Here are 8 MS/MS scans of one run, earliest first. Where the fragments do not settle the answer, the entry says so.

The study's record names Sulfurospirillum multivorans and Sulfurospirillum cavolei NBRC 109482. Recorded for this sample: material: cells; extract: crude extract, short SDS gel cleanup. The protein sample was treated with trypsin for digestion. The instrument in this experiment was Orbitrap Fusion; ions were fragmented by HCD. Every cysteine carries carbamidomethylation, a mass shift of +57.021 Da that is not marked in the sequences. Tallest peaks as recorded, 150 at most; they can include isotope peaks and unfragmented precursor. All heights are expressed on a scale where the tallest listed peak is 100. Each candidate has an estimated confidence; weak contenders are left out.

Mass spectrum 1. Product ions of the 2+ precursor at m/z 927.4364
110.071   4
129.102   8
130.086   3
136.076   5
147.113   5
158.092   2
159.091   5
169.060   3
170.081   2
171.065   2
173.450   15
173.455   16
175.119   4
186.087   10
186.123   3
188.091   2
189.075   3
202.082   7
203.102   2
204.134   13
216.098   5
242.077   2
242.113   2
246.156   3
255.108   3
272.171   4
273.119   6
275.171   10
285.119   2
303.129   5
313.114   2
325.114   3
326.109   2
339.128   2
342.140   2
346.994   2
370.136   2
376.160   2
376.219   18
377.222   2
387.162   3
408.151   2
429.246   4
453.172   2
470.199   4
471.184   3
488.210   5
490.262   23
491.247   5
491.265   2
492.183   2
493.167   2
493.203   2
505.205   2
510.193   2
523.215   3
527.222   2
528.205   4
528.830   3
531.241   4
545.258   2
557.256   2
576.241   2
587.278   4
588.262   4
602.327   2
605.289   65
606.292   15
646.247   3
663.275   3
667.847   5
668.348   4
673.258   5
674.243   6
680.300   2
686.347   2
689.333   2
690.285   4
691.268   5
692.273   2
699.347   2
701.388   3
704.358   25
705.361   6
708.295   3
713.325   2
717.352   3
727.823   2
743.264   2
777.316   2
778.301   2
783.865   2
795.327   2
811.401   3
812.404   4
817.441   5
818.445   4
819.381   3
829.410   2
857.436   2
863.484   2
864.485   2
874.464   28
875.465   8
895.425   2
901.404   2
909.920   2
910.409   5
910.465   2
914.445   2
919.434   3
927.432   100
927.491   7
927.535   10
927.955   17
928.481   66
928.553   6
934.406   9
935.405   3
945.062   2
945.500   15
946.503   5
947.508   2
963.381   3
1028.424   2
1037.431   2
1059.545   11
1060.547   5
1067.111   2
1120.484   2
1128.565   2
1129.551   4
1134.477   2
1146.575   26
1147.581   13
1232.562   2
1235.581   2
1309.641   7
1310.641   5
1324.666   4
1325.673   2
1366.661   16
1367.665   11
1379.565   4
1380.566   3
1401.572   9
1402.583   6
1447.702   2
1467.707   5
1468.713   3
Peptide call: ANSNTGYSNAGLVNN(deam)TAGK (toss-up, 55%); alternatively ANSNTGYSNAGLVN(deam)NTAGK (toss-up, 40%)
The fragments leave the site open.
Source protein: Ribonucleotide reductase of class III (Anaerobic), large subunit (nrdD, A0AA86AIQ1); Position in protein: 121-139; Taxon: Sulfurospirillum multivorans
What each peak is (first sequence): 147.11 y1 +K, 204.13 y2 +G, 275.17 y3 +A, 376.22 y4 +T, 491.25 y5 +N(deam), 605.29 y6 +N, 704.36 y7 +V, 817.44 y8 +L, 874.46 y9 +G, 945.50 y10 +A, 1059.55 y11 +N, 1146.58 y12 +S, 1309.64 y13 +Y, 1366.66 y14 +G, 1467.71 y15 +T, 186.09 b2 +AN, 273.12 b3 +S, 387.16 b4 +N, 488.21 b5 +T, 708.30 b7 +GY, 795.33 b8 +S, 1037.43 b11 +NAG, 129.10 y1-H2O, 130.09 y1-NH3, 186.12 y2-H2O, 587.28 y6-H2O, 588.26 y6-NH3, 686.35 y7-H2O, 857.44 y9-NH3, 1128.57 y12-H2O, 1129.55 y12-NH3, 169.06 b2-NH3, 255.11 b3-H2O, 370.14 b4-NH3, 470.20 b5-H2O, 471.18 b5-NH3, 527.22 b6-H2O, 528.21 b6-NH3, 690.29 b7-H2O, 691.27 b7-NH3, 777.32 b8-H2O, 778.30 b8-NH3, 963.38 b10-NH3, 1232.56 b13-NH3, 158.09 a2, 680.30 a7, 927.43 precursor²⁺, 202.08 int NS, 216.10 int NT, 285.12 int SNT-H2O, 303.13 int SNT, 136.08 Imm-Y, 377.22 y4 M+1, 606.29 y6 M+1, 692.27 b7-NH3 M+1, 705.36 y7 M+1, 818.45 y8 M+1, 875.47 y9 M+1, 946.50 y10 M+1, 947.51 y10 M+2, 1060.55 y11 M+1, 1147.58 y12 M+1, 1310.64 y13 M+1, 1367.67 y14 M+1, 1468.71 y15 M+1

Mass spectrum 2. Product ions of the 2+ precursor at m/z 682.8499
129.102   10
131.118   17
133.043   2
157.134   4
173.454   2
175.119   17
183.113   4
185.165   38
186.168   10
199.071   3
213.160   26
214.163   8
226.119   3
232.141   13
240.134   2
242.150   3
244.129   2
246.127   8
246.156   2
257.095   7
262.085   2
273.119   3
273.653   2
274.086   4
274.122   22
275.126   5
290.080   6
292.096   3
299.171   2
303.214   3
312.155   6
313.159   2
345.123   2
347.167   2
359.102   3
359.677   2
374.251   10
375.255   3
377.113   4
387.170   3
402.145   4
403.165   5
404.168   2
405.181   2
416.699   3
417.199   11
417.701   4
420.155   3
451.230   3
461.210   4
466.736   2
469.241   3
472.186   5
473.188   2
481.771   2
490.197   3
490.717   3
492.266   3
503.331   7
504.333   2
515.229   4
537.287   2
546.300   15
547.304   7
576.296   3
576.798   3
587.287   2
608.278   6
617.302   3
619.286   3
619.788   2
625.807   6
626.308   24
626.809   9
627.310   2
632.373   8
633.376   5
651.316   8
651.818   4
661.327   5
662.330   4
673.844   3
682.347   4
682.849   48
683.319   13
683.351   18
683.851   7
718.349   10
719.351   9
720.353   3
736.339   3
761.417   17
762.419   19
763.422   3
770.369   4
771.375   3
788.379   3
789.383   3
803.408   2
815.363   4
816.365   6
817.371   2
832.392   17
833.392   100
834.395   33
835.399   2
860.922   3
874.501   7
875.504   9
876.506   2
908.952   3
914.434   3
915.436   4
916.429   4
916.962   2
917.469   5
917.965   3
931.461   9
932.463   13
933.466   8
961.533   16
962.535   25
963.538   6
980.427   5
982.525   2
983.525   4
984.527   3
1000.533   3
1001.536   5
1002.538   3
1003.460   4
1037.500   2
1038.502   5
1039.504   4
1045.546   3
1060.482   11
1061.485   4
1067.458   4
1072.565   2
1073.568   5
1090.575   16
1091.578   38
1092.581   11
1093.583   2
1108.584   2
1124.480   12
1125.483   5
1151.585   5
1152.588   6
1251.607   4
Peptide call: LCESIEESIKR isolated at M+1 (near certain, 99%)
Monoisotopic mass: 1362.6813 Da; Source protein: Citrate lyase alpha chain (citF, A0AA86DYS8); Position in protein: 36-46; Taxon: Sulfurospirillum multivorans
What each peak is: 175.12 y1 +R, 303.21 y2 +K, 503.33 y4 +SI, 632.37 y5 +E, 761.42 y6 +E, 874.50 y7 +I, 961.53 y8 +S, 1090.58 y9 +E, 625.81 y10²⁺ +C, 274.12 b2 +LC, 403.17 b3 +E, 490.20 b4 +S, 1072.57 y9-H2O, 472.19 b4-H2O, 246.13 a2, 682.35 precursor²⁺, 133.04 Imm-C(cam), 275.13 b2 M+1, 404.17 b3 M+1, 473.19 b4-H2O M+1, 504.33 y4 M+1, 626.31 y10²⁺ M+1, 626.81 y10²⁺ M+2, 627.31 y10²⁺ M+3, 633.38 y5 M+1, 682.85 precursor²⁺ M+1, 683.35 precursor²⁺ M+2, 683.85 precursor²⁺ M+3, 762.42 y6 M+1, 763.42 y6 M+2, 875.50 y7 M+1, 876.51 y7 M+2, 962.54 y8 M+1, 963.54 y8 M+2, 1073.57 y9-H2O M+1, 1091.58 y9 M+1, 1092.58 y9 M+2, 1093.58 y9 M+3

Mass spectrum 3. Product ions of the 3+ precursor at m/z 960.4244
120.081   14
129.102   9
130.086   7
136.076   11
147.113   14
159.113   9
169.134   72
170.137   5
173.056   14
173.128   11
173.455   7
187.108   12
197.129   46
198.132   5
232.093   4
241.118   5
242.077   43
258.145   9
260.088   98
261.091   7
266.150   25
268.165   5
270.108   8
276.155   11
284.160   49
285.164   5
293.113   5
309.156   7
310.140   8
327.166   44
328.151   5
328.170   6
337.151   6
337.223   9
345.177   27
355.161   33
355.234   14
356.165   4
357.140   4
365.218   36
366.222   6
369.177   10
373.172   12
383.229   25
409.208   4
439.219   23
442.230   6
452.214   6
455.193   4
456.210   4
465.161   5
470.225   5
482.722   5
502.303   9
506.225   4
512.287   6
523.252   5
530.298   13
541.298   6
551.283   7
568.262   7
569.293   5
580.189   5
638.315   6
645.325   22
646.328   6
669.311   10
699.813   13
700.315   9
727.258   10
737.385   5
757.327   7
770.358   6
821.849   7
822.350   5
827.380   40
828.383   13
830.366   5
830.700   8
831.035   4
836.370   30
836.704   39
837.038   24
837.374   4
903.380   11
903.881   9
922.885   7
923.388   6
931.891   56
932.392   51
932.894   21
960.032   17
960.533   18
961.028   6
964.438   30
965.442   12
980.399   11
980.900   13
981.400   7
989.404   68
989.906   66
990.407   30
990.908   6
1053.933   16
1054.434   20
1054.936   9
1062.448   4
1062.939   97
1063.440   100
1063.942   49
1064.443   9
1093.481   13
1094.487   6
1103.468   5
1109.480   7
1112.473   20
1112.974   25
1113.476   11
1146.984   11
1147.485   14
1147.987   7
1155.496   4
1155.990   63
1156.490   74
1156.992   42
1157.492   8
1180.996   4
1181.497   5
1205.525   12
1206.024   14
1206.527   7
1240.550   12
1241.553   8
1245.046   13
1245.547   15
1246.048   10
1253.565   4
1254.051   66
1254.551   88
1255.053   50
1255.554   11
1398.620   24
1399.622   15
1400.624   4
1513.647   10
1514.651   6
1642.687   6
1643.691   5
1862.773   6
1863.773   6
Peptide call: GDSLPVSVFN(deam)GYEDGTFEHGTTEYEK (near certain, 99%)
Monoisotopic mass: 2878.2457 Da; Error: +2.0 ppm; Source protein: Pyruvate-ferredoxin/flavodoxin oxidoreductase (por, A0AA86AQI5); Position in protein: 653-678; Taxon: Sulfurospirillum multivorans
What each peak is: 147.11 y1 +K, 276.16 y2 +E, 439.22 y3 +Y, 568.26 y4 +E, 669.31 y5 +T, 770.36 y6 +T, 827.38 y7 +G, 964.44 y8 +H, 482.72 y8²⁺, 1093.48 y9 +E, 1240.55 y10 +F, 1398.62 y12 +GT, 699.81 y12²⁺, 1513.65 y13 +D, 757.33 y13²⁺, 1642.69 y14 +E, 821.85 y14²⁺, 903.38 y15²⁺ +Y, 1862.77 y16 +G, 931.89 y16²⁺, 989.40 y17²⁺ +N(deam), 1062.94 y18²⁺ +F, 1112.47 y19²⁺ +V, 1155.99 y20²⁺ +S, 1205.53 y21²⁺ +V, 1254.05 y22²⁺ +P, 173.06 b2 +GD, 260.09 b3 +S, 373.17 b4 +L, 470.23 b5 +P, 569.29 b6 +V, 129.10 y1-H2O, 130.09 y1-NH3, 258.15 y2-H2O, 922.89 y16-H2O²⁺, 980.40 y17-H2O²⁺, 1053.93 y18-H2O²⁺, 1103.47 y19-H2O²⁺, 1146.98 y20-H2O²⁺, 1245.05 y22-H2O²⁺, 242.08 b3-H2O, 355.16 b4-H2O, 452.21 b5-H2O, 551.28 b6-H2O, 638.32 b7-H2O, 737.39 b8-H2O, 232.09 a3, 345.18 a4, 442.23 a5, 541.30 a6, 159.11 int VS-CO, 169.13 int PV-CO, 187.11 int VS, 197.13 int PV, 266.15 int PVS-H2O, 284.16 int PVS, 293.11 int YE, 383.23 int PVSV, 465.16 int N(deam)GYE, 530.30 int PVSVF, 645.33 int PVSVFN(deam), 120.08 Imm-F, 136.08 Imm-Y, 170.14 int PV-CO M+1, 198.13 int PV M+1, 261.09 b3 M+1, 285.16 int PVS M+1, 356.17 b4-H2O M+1, 646.33 int PVSVFN(deam) M+1, 700.32 y12²⁺ M+1, 822.35 y14²⁺ M+1, 828.38 y7 M+1, 903.88 y15²⁺ M+1, 923.39 y16-H2O²⁺ M+1, 932.39 y16²⁺ M+1, 932.89 y16²⁺ M+2, 965.44 y8 M+1, 980.90 y17-H2O²⁺ M+1, 981.40 y17-H2O²⁺ M+2, 989.91 y17²⁺ M+1, 990.41 y17²⁺ M+2, 990.91 y17²⁺ M+3, 1054.43 y18-H2O²⁺ M+1, 1054.94 y18-H2O²⁺ M+2, 1063.44 y18²⁺ M+1, 1063.94 y18²⁺ M+2, 1064.44 y18²⁺ M+3, 1094.49 y9 M+1, 1112.97 y19²⁺ M+1, 1113.48 y19²⁺ M+2, 1147.49 y20-H2O²⁺ M+1, 1147.99 y20-H2O²⁺ M+2, 1156.49 y20²⁺ M+1, 1156.99 y20²⁺ M+2, 1157.49 y20²⁺ M+3, 1206.02 y21²⁺ M+1, 1206.53 y21²⁺ M+2, 1241.55 y10 M+1, 1245.55 y22-H2O²⁺ M+1, 1246.05 y22-H2O²⁺ M+2, 1254.55 y22²⁺ M+1, 1255.05 y22²⁺ M+2, 1255.55 y22²⁺ M+3, 1399.62 y12 M+1, 1400.62 y12 M+2, 1514.65 y13 M+1, 1643.69 y14 M+1, 1863.77 y16 M+1

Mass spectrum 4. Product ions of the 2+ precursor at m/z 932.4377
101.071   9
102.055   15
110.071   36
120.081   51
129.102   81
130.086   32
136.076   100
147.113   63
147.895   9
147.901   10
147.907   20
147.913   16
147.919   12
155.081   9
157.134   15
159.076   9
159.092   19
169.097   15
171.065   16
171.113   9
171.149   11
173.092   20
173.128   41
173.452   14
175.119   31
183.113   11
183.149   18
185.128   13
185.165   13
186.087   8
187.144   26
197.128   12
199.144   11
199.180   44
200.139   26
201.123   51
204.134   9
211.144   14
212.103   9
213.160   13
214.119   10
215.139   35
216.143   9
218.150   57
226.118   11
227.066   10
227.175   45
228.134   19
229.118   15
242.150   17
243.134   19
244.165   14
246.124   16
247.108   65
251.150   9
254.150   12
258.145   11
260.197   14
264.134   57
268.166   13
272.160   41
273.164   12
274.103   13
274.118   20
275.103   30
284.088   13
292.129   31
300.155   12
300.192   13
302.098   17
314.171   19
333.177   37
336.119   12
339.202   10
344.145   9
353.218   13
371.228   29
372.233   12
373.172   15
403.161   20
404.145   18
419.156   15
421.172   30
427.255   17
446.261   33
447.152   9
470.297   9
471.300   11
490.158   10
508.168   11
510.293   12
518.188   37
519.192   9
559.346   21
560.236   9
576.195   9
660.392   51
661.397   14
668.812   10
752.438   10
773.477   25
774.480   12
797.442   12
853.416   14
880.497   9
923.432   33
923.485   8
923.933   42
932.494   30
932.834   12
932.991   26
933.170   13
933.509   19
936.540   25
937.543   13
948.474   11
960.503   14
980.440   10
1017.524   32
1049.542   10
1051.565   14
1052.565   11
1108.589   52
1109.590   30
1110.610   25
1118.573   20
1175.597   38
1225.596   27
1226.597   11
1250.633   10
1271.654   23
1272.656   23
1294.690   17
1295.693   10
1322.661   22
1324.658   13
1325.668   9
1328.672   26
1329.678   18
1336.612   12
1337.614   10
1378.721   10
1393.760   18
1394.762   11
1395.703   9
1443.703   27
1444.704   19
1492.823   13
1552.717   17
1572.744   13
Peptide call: QYEN(deam)GYGDYLTLLDAK (very likely, 90%)
Monoisotopic mass: 1862.8574 Da; Error: +1.8 ppm; Source protein: RND efflux system, outer membrane lipoprotein, CmeC (SMUL_1361, A0AA86AN05); Position in protein: 414-429; Taxon: Sulfurospirillum multivorans
What each peak is: 147.11 y1 +K, 218.15 y2 +A, 333.18 y3 +D, 446.26 y4 +L, 559.35 y5 +L, 660.39 y6 +T, 773.48 y7 +L, 936.54 y8 +Y, 1051.57 y9 +D, 1108.59 y10 +G, 1271.65 y11 +Y, 1328.67 y12 +G, 1443.70 y13 +N(deam), 1572.74 y14 +E, 292.13 b2 +QY, 421.17 b3 +E, 129.10 y1-H2O, 130.09 y1-NH3, 200.14 y2-H2O, 201.12 y2-NH3, 274.12 b2-H2O, 275.10 b2-NH3, 403.16 b3-H2O, 404.15 b3-NH3, 518.19 b4-H2O, 576.20 b5-NH3, 101.07 a1, 264.13 a2, 923.43 precursor-H2O²⁺, 284.09 int EN(deam)G-H2O, 300.16 int LDA, 302.10 int EN(deam)G, 336.12 int N(deam)GY, 102.06 Imm-E, 136.08 Imm-Y, 519.19 b4-H2O M+1, 661.40 y6 M+1, 774.48 y7 M+1, 923.93 precursor-H2O²⁺ M+1, 937.54 y8 M+1, 1052.57 y9 M+1, 1109.59 y10 M+1, 1272.66 y11 M+1, 1329.68 y12 M+1, 1444.70 y13 M+1

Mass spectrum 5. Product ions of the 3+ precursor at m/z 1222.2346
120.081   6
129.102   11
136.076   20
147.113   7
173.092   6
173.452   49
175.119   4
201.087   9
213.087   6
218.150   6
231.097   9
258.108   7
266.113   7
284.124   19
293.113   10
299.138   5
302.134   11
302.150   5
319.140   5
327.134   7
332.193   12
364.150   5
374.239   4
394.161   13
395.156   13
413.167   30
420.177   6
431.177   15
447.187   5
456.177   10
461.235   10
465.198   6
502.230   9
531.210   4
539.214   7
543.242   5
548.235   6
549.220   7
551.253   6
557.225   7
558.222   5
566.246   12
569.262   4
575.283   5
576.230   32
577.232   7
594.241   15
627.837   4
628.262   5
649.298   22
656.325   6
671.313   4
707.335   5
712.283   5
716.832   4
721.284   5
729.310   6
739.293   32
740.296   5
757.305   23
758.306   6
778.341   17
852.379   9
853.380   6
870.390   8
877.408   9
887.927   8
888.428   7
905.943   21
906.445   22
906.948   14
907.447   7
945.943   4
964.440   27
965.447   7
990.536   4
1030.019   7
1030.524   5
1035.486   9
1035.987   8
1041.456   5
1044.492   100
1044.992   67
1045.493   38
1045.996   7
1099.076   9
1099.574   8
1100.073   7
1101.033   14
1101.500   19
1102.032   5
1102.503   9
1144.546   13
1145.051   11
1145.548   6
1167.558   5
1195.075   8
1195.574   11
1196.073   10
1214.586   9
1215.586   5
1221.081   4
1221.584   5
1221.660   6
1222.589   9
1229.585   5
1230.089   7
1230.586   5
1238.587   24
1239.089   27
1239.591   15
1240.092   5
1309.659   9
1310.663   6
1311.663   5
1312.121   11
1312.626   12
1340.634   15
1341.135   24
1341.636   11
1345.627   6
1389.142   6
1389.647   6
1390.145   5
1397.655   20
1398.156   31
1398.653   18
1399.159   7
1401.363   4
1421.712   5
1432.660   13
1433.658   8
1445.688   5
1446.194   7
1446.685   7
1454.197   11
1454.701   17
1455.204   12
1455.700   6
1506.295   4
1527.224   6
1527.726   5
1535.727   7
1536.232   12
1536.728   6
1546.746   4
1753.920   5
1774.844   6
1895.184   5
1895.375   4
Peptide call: EATEYYINGFSTSLPTDTQLSMIHSVEGMENAK isolated at M+1 (near certain, 99%)
Monoisotopic mass: 3662.6756 Da; Source protein: tRNA uridine 5-carboxymethylaminomethyl modification enzyme MnmG (mnmG, A0AA86E0B6); Position in protein: 300-332; Taxon: Sulfurospirillum multivorans
What each peak is: 147.11 y1 +K, 218.15 y2 +A, 332.19 y3 +N, 461.24 y4 +E, 649.30 y6 +GM, 778.34 y7 +E, 877.41 y8 +V, 964.44 y9 +S, 1101.50 y10 +H, 551.25 y10²⁺, 1214.59 y11 +I, 1345.63 y12 +M, 1432.66 y13 +S, 716.83 y13²⁺, 887.93 y16²⁺ +TQL, 1044.49 y19²⁺ +PTD, 1101.03 y20²⁺ +L, 1144.55 y21²⁺ +S, 1195.08 y22²⁺ +T, 1238.59 y23²⁺ +S, 1312.12 y24²⁺ +F, 1340.63 y25²⁺ +G, 1397.66 y26²⁺ +N, 1454.20 y27²⁺ +I, 1535.73 y28²⁺ +Y, 201.09 b2 +EA, 302.13 b3 +T, 431.18 b4 +E, 594.24 b5 +Y, 757.31 b6 +Y, 870.39 b7 +I, 1041.46 b9 +NG, 129.10 y1-H2O, 1035.49 y19-H2O²⁺, 1229.59 y23-H2O²⁺, 1389.14 y26-NH3²⁺, 1445.69 y27-NH3²⁺, 1527.22 y28-NH3²⁺, 284.12 b3-H2O, 413.17 b4-H2O, 576.23 b5-H2O, 739.29 b6-H2O, 852.38 b7-H2O, 173.09 a2, 566.25 a5, 729.31 a6, 213.09 int TE-H2O, 231.10 int TE, 293.11 int EY, 299.14 int YY-CO, 319.14 int NGF, 327.13 int YY, 394.16 int TEY, 456.18 int EYY, 465.20 int ATEY, 543.24 int PTDTQ, 557.23 int TEYY, 569.26 int EYYI, 656.33 int PTDTQL, 120.08 Imm-F, 136.08 Imm-Y, 577.23 b5-H2O M+1, 740.30 b6-H2O M+1, 758.31 b6 M+1, 853.38 b7-H2O M+1, 888.43 y16²⁺ M+1, 965.45 y9 M+1, 1035.99 y19-H2O²⁺ M+1, 1044.99 y19²⁺ M+1, 1045.49 y19²⁺ M+2, 1046.00 y19²⁺ M+3, 1102.50 y10 M+1, 1145.05 y21²⁺ M+1, 1145.55 y21²⁺ M+2, 1195.57 y22²⁺ M+1, 1196.07 y22²⁺ M+2, 1215.59 y11 M+1, 1230.09 y23-H2O²⁺ M+1, 1230.59 y23-H2O²⁺ M+2, 1239.09 y23²⁺ M+1, 1239.59 y23²⁺ M+2, 1240.09 y23²⁺ M+3, 1312.63 y24²⁺ M+1, 1341.14 y25²⁺ M+1, 1341.64 y25²⁺ M+2, 1389.65 y26-NH3²⁺ M+1, 1390.15 y26-NH3²⁺ M+2, 1398.16 y26²⁺ M+1, 1398.65 y26²⁺ M+2, 1399.16 y26²⁺ M+3, 1433.66 y13 M+1, 1446.19 y27-NH3²⁺ M+1, 1446.69 y27-NH3²⁺ M+2, 1454.70 y27²⁺ M+1, 1455.20 y27²⁺ M+2, 1455.70 y27²⁺ M+3, 1527.73 y28-NH3²⁺ M+1, 1536.23 y28²⁺ M+1, 1536.73 y28²⁺ M+2

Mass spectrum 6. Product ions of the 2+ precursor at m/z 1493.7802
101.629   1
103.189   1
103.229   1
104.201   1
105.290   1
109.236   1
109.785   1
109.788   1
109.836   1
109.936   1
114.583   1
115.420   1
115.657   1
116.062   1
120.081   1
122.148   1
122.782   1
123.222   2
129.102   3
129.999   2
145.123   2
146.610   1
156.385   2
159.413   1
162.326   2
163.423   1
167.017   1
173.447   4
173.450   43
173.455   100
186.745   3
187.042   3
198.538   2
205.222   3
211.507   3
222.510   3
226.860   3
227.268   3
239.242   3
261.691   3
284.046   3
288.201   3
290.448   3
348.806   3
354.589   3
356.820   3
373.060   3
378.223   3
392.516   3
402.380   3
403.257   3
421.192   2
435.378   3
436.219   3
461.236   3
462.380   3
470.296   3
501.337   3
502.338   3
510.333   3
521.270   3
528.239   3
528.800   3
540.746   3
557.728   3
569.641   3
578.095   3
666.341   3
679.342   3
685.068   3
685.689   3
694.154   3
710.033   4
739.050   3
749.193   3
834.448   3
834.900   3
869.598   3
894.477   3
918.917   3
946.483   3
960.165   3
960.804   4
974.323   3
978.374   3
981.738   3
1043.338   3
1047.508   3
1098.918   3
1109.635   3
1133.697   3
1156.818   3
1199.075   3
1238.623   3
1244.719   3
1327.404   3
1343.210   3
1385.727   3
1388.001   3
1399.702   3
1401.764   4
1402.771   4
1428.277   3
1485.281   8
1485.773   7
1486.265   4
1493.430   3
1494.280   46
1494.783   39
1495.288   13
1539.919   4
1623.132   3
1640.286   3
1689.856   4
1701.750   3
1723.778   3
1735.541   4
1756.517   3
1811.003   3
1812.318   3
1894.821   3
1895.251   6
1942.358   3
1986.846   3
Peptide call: KLFLTDDENLLVSVFKDDLTAFNAEK isolated at M+1 (toss-up, 55%)
What each peak is: 461.24 y4, 679.34 y6 +AF, 1401.76 b12, 129.10 y1-H2O, 120.08 Imm-F, 1402.77 b12 M+1

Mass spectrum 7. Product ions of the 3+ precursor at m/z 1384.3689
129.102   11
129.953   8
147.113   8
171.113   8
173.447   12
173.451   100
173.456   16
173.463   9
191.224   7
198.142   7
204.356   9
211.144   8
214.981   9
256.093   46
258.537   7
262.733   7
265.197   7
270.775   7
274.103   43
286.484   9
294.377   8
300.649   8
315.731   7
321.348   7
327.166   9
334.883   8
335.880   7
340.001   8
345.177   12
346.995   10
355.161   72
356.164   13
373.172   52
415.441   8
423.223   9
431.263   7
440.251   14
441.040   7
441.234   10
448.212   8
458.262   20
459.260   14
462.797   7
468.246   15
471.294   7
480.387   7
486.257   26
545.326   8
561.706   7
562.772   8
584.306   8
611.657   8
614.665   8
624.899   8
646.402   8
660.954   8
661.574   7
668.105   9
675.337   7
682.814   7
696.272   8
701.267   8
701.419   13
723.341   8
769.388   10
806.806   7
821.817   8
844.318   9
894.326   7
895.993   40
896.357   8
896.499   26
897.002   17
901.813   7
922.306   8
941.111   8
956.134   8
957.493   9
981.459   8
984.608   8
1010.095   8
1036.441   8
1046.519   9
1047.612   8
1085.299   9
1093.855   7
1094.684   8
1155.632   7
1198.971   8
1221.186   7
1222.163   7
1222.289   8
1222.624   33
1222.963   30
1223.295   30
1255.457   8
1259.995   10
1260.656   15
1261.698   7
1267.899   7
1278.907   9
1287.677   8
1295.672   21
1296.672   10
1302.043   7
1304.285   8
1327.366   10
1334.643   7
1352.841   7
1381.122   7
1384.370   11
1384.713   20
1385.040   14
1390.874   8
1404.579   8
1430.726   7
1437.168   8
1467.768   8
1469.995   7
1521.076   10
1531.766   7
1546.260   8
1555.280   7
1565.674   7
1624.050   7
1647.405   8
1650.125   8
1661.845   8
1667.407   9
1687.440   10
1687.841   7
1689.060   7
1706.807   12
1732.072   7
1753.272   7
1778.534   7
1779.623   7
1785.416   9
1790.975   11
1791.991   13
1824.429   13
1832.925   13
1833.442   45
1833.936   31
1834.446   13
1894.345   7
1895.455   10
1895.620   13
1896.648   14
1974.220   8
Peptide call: DGTVLPFTLVEFYYKDDALGDPIINDEHCLLLNLVK isolated at M+1 (toss-up, 60%)
What each peak is: 147.11 y1 +K, 1467.77 y12, 1790.98 y15 +PII, 895.99 y15²⁺, 1832.93 y31²⁺, 274.10 b3 +DGT, 373.17 b4 +V, 486.26 b5 +L, 129.10 y1-H2O, 1824.43 y31-NH3²⁺, 256.09 b3-H2O, 355.16 b4-H2O, 468.25 b5-H2O, 345.18 a4, 458.26 a5, 459.26 int LPFT, 356.16 b4-H2O M+1, 896.50 y15²⁺ M+1, 897.00 y15²⁺ M+2, 1791.99 y15 M+1, 1833.44 y31²⁺ M+1, 1833.94 y31²⁺ M+2, 1834.45 y31²⁺ M+3

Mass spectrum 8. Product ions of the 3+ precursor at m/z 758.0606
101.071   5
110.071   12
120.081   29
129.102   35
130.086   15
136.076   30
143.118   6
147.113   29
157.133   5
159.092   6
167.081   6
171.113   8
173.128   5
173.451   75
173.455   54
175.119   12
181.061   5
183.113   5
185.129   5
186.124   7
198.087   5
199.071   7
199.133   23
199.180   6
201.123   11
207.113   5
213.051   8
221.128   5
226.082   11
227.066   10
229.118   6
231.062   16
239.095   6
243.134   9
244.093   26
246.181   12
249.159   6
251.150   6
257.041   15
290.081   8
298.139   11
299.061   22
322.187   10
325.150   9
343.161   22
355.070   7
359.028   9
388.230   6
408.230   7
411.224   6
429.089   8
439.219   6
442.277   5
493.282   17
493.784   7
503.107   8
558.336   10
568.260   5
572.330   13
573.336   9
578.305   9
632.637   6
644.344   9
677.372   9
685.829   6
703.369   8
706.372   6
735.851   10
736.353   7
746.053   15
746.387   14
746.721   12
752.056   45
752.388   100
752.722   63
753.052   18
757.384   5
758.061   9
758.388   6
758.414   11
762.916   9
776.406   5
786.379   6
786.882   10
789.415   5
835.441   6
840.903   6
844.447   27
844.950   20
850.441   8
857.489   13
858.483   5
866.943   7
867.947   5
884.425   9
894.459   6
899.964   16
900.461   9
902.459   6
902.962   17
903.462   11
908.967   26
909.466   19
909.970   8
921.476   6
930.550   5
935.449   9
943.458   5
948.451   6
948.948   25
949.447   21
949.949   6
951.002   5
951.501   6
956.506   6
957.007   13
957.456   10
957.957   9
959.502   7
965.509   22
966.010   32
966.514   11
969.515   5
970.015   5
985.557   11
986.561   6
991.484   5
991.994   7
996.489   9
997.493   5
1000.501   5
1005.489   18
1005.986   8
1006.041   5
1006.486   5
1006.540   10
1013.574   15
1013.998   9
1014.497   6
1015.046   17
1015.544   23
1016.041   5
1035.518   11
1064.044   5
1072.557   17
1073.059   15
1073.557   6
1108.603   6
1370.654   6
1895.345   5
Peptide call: QDVLEYISGLSVLELSELVK with a calcium ion in place of two protons (+37.947 Da); the site is not settled (very likely, 90%)
Source protein: Large ribosomal subunit protein bL12 (rplL, A0AA86DYU0); Position in protein: 6-25; Taxon: Sulfurospirillum multivorans
What each peak is: 147.11 y1 +K, 246.18 y2 +V, 706.37 y13²⁺, 762.92 y14²⁺ +I, 844.45 y15²⁺ +Y, 908.97 y16²⁺ +E, 965.51 y17²⁺ +L, 1015.05 y18²⁺ +V, 1072.56 y19²⁺ +D, 244.09 b2 +QD, 343.16 b3 +V, 1005.49 b9, 129.10 y1-H2O, 130.09 y1-NH3, 835.44 y15-H2O²⁺, 899.96 y16-H2O²⁺, 956.51 y17-H2O²⁺, 1006.04 y18-H2O²⁺, 1064.04 y19-NH3²⁺, 226.08 b2-H2O, 227.07 b2-NH3, 325.15 b3-H2O, 439.22 b4-NH3, 568.26 b5-NH3, 101.07 a1, 752.06 precursor-H2O³⁺, 752.39 precursor-NH3³⁺, 758.06 precursor³⁺, 136.08 Imm-Y, 752.72 precursor-NH3³⁺ M+1, 753.05 precursor-NH3³⁺ M+2, 844.95 y15²⁺ M+1, 900.46 y16-H2O²⁺ M+1, 909.47 y16²⁺ M+1, 909.97 y16²⁺ M+2, 966.01 y17²⁺ M+1, 966.51 y17²⁺ M+2, 1006.49 b9 M+1, 1006.54 y18-H2O²⁺ M+1, 1015.54 y18²⁺ M+1, 1016.04 y18²⁺ M+2, 1073.06 y19²⁺ M+1, 1073.56 y19²⁺ M+2